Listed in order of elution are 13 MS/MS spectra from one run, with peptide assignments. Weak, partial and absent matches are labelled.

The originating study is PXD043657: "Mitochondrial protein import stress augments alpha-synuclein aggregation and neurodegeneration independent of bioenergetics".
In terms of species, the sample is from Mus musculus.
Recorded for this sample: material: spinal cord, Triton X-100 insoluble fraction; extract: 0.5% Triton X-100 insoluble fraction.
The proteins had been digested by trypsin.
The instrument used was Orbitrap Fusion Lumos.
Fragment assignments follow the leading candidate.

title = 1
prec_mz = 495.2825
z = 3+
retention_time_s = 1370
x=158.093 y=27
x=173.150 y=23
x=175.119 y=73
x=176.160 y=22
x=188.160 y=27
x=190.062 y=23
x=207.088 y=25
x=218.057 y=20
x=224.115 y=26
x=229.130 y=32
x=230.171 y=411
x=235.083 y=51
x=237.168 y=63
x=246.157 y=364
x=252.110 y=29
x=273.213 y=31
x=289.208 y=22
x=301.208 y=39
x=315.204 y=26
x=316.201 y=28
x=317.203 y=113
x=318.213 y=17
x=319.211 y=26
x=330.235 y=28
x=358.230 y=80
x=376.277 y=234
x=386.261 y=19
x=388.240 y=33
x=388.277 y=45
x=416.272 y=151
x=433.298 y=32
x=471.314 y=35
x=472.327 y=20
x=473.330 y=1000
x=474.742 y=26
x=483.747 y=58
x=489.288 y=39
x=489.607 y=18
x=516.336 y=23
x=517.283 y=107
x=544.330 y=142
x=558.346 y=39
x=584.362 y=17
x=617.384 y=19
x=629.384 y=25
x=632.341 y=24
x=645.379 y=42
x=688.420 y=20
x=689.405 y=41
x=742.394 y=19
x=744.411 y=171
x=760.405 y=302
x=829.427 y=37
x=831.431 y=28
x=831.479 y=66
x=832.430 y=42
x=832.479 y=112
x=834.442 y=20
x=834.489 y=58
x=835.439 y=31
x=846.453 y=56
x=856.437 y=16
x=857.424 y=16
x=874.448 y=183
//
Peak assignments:
y1+: 376.277
y2+: 473.330
y2++: 237.168
b1+: 317.203
b2+: 416.272
b3+: 544.330
b4+: 645.379
b5+: 760.405
b6+: 874.448
b5-H2O+: 742.394
b6-H2O+: 856.437
b6-NH3+: 857.424
a1+: 289.208
a2+: 388.277
a3+: 516.336
a4+: 617.384
a6+: 846.453
precursor-NH3+++: 489.607
int. NH-CO: 224.115
int. NH: 252.110
intact tag: 230.171
Top hit: [+229.1629]-SVQTDNHPK[+229.1629] [99%]
Monoisotopic mass: 1482.8196 Da; Specificity: one end was not made by the enzyme

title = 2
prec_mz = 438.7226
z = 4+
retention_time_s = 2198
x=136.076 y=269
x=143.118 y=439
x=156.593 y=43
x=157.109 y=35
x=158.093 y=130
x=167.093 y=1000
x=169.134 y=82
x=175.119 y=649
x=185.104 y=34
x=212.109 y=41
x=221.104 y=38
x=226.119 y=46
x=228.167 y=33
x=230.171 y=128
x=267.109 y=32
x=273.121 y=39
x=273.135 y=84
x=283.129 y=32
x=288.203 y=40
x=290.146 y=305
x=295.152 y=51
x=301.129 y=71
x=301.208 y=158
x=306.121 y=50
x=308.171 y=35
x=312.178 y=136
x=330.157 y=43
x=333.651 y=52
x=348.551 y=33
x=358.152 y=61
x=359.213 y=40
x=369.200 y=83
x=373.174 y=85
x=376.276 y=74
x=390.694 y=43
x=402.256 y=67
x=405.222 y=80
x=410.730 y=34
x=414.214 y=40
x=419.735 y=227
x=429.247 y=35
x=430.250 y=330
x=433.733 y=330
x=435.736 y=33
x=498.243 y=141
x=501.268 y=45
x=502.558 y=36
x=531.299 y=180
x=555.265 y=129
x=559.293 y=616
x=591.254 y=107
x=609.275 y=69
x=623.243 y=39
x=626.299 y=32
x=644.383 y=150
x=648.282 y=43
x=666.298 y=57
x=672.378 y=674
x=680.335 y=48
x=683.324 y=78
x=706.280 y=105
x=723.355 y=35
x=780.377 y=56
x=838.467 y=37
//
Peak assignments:
y1+: 175.119
y2+: 312.178
y2++: 156.593
y3+: 498.243
y4+: 555.265
y5+: 683.324
y6+: 780.377
y6++: 390.694
b1+: 301.208
b2+: 430.250
b3+: 559.293
b4+: 672.378
b5++: 405.222
y1-H2O+: 157.109
y1-NH3+: 158.093
y2-NH3+: 295.152
y5-NH3+: 666.298
y5-NH3++: 333.651
a2+: 402.256
a3+: 531.299
a4+: 644.383
int. PQ: 226.119
int. HY-CO: 273.135
int. HY: 301.129
int. LHY: 414.214
Y immonium: 136.076
intact tag: 230.171
Top hit: [+229.1629]-AEELHYPQGE[+57.0215]HR [55%]; [+229.1629]-AEELHYPQGEH[+57.0215]R [20%]; other [25%]
The doubt is over which residue is modified.

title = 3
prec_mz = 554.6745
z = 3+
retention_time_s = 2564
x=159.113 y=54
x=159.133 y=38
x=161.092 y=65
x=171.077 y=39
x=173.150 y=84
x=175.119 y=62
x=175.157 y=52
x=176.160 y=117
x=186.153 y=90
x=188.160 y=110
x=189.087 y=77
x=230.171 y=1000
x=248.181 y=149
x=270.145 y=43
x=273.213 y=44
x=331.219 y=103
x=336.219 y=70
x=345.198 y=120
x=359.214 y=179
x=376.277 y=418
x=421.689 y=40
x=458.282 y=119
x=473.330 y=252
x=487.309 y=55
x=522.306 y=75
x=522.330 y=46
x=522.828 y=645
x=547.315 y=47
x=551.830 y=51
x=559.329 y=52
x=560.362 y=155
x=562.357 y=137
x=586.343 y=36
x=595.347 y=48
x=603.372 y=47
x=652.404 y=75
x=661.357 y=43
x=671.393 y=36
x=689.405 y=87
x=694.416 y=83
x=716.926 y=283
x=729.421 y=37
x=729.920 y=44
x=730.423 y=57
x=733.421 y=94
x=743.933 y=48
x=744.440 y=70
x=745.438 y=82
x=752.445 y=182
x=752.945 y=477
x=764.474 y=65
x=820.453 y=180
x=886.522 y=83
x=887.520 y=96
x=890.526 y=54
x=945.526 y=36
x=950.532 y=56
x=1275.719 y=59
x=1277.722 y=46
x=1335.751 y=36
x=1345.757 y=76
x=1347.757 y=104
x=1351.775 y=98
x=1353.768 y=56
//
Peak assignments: none made
Top hit: none found

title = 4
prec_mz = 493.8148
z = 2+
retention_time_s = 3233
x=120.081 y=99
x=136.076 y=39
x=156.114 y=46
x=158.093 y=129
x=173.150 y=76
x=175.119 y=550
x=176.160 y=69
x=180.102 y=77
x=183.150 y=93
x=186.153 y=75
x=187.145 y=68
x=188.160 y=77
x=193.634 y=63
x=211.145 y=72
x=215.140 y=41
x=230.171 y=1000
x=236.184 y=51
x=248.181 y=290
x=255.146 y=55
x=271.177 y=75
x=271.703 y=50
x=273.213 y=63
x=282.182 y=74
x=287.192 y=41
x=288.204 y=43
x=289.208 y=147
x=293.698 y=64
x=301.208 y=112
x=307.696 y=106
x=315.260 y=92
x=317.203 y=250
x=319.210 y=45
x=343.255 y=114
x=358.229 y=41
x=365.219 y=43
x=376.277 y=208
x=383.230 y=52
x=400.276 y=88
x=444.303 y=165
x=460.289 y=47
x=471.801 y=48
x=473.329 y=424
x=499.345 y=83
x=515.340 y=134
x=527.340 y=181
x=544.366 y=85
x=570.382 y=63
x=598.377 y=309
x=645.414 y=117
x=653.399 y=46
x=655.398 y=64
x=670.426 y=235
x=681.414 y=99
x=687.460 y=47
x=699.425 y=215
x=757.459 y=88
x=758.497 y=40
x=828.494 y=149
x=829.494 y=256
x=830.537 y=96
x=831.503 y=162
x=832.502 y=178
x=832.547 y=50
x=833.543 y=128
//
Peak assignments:
y1+: 175.119
y2+: 288.204
y4+: 460.289
y5++: 287.192
y6+: 670.426
b1+: 317.203
b3+: 527.340
b4+: 598.377
b5+: 699.425
y1-NH3+: 158.093
y2-NH3+: 271.177
y6-NH3+: 653.399
b5-H2O+: 681.414
a1+: 289.208
a3+: 499.345
a4+: 570.382
int. PIA: 282.182
int. PIAT: 383.230
intact tag: 230.171
Top hit: [+229.1629]-SPIATIR [99%]
Monoisotopic mass: 985.6123 Da

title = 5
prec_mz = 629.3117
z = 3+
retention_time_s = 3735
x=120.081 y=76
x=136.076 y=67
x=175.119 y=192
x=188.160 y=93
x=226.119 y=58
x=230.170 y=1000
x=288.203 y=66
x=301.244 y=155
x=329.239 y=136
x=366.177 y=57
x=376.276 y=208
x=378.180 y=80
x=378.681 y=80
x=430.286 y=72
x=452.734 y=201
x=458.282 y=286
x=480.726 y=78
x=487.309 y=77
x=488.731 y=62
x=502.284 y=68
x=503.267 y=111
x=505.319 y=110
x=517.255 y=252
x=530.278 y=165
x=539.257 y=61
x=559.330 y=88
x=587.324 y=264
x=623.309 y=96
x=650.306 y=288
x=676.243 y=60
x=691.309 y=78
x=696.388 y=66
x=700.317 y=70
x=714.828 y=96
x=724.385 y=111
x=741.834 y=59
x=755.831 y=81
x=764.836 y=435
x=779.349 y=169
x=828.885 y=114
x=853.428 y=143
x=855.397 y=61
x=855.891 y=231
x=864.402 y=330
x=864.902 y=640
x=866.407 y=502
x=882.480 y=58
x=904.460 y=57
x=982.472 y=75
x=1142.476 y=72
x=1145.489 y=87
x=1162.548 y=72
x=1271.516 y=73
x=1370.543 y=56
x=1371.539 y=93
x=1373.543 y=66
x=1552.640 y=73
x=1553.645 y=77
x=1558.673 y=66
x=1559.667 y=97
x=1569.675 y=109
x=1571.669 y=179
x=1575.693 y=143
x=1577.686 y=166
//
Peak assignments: none made
Top hit: no peptide assigned

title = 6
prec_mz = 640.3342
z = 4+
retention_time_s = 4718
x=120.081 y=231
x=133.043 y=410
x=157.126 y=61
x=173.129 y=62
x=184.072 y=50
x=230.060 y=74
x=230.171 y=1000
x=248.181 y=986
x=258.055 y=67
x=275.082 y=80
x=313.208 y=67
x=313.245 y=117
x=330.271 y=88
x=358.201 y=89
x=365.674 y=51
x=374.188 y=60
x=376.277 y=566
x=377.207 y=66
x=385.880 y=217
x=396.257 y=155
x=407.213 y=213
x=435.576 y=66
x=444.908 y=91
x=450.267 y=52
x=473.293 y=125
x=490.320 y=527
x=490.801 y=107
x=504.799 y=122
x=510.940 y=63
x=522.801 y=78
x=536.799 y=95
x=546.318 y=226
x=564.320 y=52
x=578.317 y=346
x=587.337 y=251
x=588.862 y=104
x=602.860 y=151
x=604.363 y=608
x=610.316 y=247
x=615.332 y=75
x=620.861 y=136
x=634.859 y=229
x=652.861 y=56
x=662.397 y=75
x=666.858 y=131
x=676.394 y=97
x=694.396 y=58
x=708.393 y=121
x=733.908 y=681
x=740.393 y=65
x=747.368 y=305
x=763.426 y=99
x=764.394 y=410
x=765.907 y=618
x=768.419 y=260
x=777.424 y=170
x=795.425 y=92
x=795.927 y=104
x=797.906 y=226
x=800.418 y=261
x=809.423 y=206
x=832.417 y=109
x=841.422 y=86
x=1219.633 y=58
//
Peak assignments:
y1+: 376.277
y2+: 490.320
y3+: 604.363
y4+: 764.394
b1+: 377.207
b4++: 365.674
y2-NH3+: 473.293
y3-NH3+: 587.337
y4-NH3+: 747.368
y4-NH3++: 374.188
b2-CH4SO+: 450.267
b10-NH3++: 832.417
F immonium: 120.081
C(cam) immonium: 133.043
intact tag: 230.171
Top hit: [+229.1629]-M[+15.9949]HESMK[+229.1629]LFDSIC[+57.0215]NNK[+229.1629] isolated at M+1 [75%]; other [25%]

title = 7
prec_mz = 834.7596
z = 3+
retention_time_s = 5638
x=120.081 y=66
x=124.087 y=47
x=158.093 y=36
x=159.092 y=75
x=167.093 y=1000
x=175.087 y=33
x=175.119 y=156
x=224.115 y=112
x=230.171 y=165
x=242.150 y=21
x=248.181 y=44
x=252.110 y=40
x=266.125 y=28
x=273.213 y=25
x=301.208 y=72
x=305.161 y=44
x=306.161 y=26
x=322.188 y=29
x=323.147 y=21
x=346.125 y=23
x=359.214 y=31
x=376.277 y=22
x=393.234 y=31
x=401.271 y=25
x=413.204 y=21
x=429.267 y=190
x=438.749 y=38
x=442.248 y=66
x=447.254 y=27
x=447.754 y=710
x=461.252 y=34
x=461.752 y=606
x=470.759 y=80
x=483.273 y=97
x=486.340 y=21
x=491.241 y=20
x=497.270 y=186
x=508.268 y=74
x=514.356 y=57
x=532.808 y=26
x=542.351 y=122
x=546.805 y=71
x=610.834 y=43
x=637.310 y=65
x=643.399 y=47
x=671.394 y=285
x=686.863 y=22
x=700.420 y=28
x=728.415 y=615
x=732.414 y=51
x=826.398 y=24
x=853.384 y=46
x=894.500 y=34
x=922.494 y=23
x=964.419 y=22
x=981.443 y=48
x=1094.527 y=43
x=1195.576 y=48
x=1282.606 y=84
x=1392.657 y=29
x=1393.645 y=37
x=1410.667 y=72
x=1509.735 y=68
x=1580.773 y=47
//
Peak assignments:
y1+: 175.119
y2+: 322.188
y3+: 508.268
y4+: 637.310
y6+: 853.384
y7+: 981.443
y8+: 1094.527
y9+: 1195.576
y10+: 1282.606
y11+: 1410.667
y12+: 1509.735
y13+: 1580.773
b1+: 301.208
b2+: 429.267
b3+: 542.351
b4+: 671.394
b5+: 728.415
b6+: 922.494
b6++: 461.752
b7++: 497.270
b8++: 546.805
b9++: 610.834
y1-NH3+: 158.093
y2-NH3+: 305.161
y3-NH3+: 491.241
y7-NH3+: 964.419
y11-H2O+: 1392.657
y11-NH3+: 1393.645
a1+: 273.213
a2+: 401.271
a3+: 514.356
a4+: 643.399
a5+: 700.420
a6+: 894.500
int. GH[+57.0215]-CO: 224.115
int. QL: 242.150
int. GH[+57.0215]: 252.110
int. H[+57.0215]A: 266.125
int. GH[+57.0215]A: 323.147
int. SEE: 346.125
F immonium: 120.081
W immonium: 159.092
intact tag: 230.171
Top hit: [+229.1629]-AQLEGH[+57.0215]AVQSTLQSEEWFR [90%]
Monoisotopic mass: 2501.2502 Da

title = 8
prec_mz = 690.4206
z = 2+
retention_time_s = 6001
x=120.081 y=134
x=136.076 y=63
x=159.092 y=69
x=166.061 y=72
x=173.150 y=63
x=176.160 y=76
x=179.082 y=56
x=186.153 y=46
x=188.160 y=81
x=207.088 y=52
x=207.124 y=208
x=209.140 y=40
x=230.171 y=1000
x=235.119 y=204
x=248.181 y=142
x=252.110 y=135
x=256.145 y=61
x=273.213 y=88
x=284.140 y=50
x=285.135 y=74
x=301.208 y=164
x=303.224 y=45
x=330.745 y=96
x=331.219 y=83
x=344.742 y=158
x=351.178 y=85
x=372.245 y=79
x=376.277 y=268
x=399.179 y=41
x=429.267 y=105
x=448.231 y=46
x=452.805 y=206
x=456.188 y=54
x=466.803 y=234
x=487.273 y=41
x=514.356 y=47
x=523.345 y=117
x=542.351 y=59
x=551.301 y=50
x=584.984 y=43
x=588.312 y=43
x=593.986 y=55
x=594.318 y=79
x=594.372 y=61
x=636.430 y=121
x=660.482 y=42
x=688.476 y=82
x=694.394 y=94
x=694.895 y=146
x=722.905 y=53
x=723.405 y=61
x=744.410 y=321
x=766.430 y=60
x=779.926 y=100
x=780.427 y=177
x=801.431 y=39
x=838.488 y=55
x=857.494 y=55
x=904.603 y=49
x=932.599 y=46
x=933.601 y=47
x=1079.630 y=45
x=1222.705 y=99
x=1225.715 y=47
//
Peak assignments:
y1+: 376.277
y2+: 523.345
y3+: 636.430
y5+: 838.488
y8+: 1079.630
b1+: 301.208
b2+: 372.245
b3+: 429.267
b4+: 542.351
b6+: 744.410
b7+: 857.494
a1+: 273.213
a4+: 514.356
F immonium: 120.081
intact tag: 230.171
Top hit: [+229.1629]-AAGLSDIFK[+229.1629] [99%]
Monoisotopic mass: 1378.8226 Da; Specificity: one end was not made by the enzyme

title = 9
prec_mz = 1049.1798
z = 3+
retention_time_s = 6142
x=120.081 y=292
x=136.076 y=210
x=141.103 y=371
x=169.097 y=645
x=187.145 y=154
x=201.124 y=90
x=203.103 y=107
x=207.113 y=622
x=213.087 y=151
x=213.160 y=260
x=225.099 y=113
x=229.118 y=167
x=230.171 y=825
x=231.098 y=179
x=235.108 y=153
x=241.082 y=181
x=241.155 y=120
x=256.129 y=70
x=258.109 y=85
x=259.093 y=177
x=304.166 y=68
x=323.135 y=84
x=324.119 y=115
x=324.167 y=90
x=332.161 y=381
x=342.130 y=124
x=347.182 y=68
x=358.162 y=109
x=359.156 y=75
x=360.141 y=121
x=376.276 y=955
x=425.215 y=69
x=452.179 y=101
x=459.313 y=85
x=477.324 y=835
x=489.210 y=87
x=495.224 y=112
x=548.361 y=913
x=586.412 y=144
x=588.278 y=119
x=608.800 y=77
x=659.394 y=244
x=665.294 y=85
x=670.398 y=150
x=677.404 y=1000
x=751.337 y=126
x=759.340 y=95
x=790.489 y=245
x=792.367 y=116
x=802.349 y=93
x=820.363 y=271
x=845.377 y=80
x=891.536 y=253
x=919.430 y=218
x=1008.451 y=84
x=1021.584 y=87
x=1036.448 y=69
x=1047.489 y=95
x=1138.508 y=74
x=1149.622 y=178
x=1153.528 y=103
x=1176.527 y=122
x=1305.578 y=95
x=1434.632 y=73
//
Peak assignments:
y1+: 376.276
y2+: 477.324
y3+: 548.361
y4+: 677.404
y5+: 790.489
y6+: 891.536
y8+: 1149.622
b2+: 235.108
b3+: 332.161
b10+: 1153.528
y2-H2O+: 459.313
y4-H2O+: 659.394
b9-H2O+: 1036.448
a2+: 207.113
a3+: 304.166
int. PA-CO: 141.103
int. PA: 169.097
int. EV-CO: 201.124
int. TE-CO: 203.103
int. TE-H2O: 213.087
int. SH: 225.099
int. EV: 229.118
int. TE: 231.098
int. EE-H2O: 241.082
int. QE: 258.109
int. EE: 259.093
int. SHV: 324.167
int. EET-H2O: 342.130
int. EVE: 358.162
int. EQT: 359.156
int. EET: 360.141
int. TSHV: 425.215
int. YTSH: 489.210
int. PAYY: 495.224
F immonium: 120.081
Y immonium: 136.076
intact tag: 230.171
Top hit: SFPAYYTSHVQEEQTEVEETIEATK[+229.1629] [90%]
Monoisotopic mass: 3144.4978 Da

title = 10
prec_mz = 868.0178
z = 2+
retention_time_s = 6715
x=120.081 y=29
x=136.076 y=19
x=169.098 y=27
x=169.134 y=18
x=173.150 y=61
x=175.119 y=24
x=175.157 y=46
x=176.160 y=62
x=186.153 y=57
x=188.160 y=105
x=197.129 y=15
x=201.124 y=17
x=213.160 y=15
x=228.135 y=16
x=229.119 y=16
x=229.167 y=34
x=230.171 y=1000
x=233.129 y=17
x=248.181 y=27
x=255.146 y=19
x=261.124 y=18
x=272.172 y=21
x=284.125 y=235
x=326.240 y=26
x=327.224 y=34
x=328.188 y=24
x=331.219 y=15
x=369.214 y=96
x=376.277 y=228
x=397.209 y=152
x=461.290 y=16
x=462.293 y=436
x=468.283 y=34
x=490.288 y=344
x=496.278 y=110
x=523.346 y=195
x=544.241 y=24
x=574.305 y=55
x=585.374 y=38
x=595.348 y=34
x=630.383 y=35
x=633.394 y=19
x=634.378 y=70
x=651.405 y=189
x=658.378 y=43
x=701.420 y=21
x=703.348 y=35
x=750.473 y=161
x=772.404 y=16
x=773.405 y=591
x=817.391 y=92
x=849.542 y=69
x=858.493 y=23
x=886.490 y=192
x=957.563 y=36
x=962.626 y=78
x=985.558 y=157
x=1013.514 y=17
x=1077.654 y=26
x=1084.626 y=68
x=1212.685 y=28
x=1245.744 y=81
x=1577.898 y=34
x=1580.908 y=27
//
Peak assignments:
y1+: 376.277
y2+: 523.346
y3+: 651.405
y4+: 750.473
y5+: 849.542
y6+: 962.626
y7+: 1077.654
y9+: 1245.744
b1+: 327.224
b2+: 490.288
b4+: 658.378
b5+: 773.405
b6+: 886.490
b7+: 985.558
b8+: 1084.626
b9+: 1212.685
y3-H2O+: 633.394
y3-NH3+: 634.378
a2+: 462.293
a4+: 630.383
a6+: 858.493
a7+: 957.563
int. PA: 169.098
int. DI-CO: 201.124
int. IV: 213.160
int. VQ: 228.135
int. DI: 229.119
int. YP-CO: 233.129
int. YP: 261.124
int. PAD: 284.125
int. DIV: 328.188
int. PADI: 397.209
int. PADIV: 496.278
int. PADIVV: 595.348
F immonium: 120.081
Y immonium: 136.076
intact tag: 230.171
Top hit: [+229.1629]-PYPADIVVQFK[+229.1629] [99%]
Monoisotopic mass: 1734.0122 Da

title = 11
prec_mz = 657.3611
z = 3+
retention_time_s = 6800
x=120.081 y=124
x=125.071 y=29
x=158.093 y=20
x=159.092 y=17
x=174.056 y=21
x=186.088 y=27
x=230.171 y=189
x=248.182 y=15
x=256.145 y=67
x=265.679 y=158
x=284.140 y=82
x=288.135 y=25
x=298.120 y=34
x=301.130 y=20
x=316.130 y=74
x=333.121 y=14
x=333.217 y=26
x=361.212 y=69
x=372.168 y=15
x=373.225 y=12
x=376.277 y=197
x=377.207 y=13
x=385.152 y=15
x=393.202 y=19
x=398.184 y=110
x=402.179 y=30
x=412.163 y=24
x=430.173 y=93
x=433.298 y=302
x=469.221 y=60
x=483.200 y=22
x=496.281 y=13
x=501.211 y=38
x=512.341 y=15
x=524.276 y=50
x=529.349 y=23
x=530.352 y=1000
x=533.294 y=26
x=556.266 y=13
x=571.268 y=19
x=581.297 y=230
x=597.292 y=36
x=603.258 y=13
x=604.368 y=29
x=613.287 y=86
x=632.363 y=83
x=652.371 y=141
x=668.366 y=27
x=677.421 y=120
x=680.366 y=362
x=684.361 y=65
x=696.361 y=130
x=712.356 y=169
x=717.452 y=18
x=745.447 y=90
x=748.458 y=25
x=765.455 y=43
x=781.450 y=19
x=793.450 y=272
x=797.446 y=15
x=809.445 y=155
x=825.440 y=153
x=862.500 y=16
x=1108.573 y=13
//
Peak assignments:
y1+: 376.277
y2+: 433.298
y3+: 530.352
y3++: 265.679
y4+: 677.421
y5+: 748.458
y6+: 862.500
b1+: 361.212
b2+: 524.276
b3+: 581.297
b4+: 680.366
b5+: 793.450
b7+: 1108.573
y3-H2O+: 512.341
a1+: 333.217
a2+: 496.281
a4+: 652.371
a5+: 765.455
int. NA-CO: 158.093
int. NA: 186.088
int. P[+15.9949]W[+15.9949]-CO: 288.135
int. P[+15.9949]W[+15.9949]: 316.130
int. P[+15.9949]W[+15.9949]N: 430.173
int. P[+15.9949]W[+15.9949]NA: 501.211
F immonium: 120.081
W immonium: 159.092
intact tag: 230.171
Top hit: [+229.1629]-MYGVLP[+15.9949]W[+15.9949]NAFPGK[+229.1629] [75%]; other [25%]

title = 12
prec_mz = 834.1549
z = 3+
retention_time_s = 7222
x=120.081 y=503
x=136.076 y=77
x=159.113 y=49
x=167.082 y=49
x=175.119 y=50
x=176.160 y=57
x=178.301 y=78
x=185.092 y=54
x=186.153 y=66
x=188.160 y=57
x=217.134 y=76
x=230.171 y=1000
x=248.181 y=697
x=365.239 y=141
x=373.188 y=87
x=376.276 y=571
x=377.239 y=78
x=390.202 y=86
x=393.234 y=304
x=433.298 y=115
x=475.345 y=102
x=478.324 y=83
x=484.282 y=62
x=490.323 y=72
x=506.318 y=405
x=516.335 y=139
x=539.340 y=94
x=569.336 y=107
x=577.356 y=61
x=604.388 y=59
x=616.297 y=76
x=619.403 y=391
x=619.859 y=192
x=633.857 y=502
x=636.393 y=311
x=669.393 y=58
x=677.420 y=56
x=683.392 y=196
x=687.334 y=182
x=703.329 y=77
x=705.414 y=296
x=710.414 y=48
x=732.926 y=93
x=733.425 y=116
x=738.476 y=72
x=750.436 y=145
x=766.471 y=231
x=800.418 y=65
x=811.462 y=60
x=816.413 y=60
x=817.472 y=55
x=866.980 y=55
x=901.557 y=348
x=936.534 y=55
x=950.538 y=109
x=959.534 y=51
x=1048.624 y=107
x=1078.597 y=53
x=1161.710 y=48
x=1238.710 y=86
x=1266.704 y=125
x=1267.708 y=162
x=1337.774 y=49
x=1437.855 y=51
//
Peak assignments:
y1+: 376.276
y2+: 539.340
y3+: 636.393
y4+: 750.436
y6+: 936.534
y11++: 710.414
b6++: 484.282
b8++: 569.336
b9+: 1266.704
b9++: 633.857
b10++: 683.392
b11++: 732.926
b6-NH3+: 950.538
a9+: 1238.710
F immonium: 120.081
Y immonium: 136.076
intact tag: 230.171
b11++ 13C: 733.425
b9+ 13C: 1267.708
Top hit: [+229.1629]-GRIYTFIGEVVVSVNPYK[+229.1629] isolated at M+1 [99%]
Monoisotopic mass: 2498.4303 Da

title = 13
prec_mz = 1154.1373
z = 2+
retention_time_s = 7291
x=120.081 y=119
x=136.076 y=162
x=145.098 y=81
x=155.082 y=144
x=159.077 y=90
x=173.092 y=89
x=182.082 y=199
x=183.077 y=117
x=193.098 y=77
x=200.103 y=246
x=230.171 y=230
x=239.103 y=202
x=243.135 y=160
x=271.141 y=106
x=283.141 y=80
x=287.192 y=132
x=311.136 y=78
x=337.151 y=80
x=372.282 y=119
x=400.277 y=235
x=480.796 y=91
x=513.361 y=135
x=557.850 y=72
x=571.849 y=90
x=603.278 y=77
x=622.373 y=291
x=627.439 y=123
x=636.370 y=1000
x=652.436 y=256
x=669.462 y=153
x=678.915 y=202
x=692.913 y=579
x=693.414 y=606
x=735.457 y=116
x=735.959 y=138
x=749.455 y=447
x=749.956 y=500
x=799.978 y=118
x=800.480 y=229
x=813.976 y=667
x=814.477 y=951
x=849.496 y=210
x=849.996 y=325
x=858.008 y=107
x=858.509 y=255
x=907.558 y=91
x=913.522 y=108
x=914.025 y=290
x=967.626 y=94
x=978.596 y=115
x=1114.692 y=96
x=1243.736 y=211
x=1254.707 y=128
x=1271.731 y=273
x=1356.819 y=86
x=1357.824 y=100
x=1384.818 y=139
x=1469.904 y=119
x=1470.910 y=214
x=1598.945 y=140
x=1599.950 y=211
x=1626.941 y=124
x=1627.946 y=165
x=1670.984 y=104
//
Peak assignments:
y1+: 182.082
y2+: 239.103
b1+: 287.192
b2+: 400.277
b3+: 513.361
b4+: 669.462
b10+: 1271.731
b10++: 636.370
b11+: 1384.818
b11++: 692.913
b12++: 749.455
b13+: 1626.941
b13++: 813.976
b14++: 849.496
b15++: 913.522
b4-NH3+: 652.436
b7-NH3+: 907.558
b8-NH3+: 978.596
b10-NH3+: 1254.707
a2+: 372.282
a10+: 1243.736
a11+: 1356.819
a13+: 1598.945
int. TA-CO: 145.098
int. PG: 155.082
int. GT: 159.077
int. TA: 173.092
int. AQ: 200.103
int. EL: 243.135
int. AQA: 271.141
int. PGTAFE: 603.278
F immonium: 120.081
Y immonium: 136.076
intact tag: 230.171
b11++ 13C: 693.414
b12++ 13C: 749.956
b13++ 13C: 814.477
b14++ 13C: 849.996
a11+ 13C: 1357.824
a13+ 13C: 1599.950
b13+ 13C: 1627.946
Top hit: [+229.1629]-GIIRPGTAFELLEAQAATGY [99%]
Monoisotopic mass: 2306.2473 Da; Specificity: one end was not made by the enzyme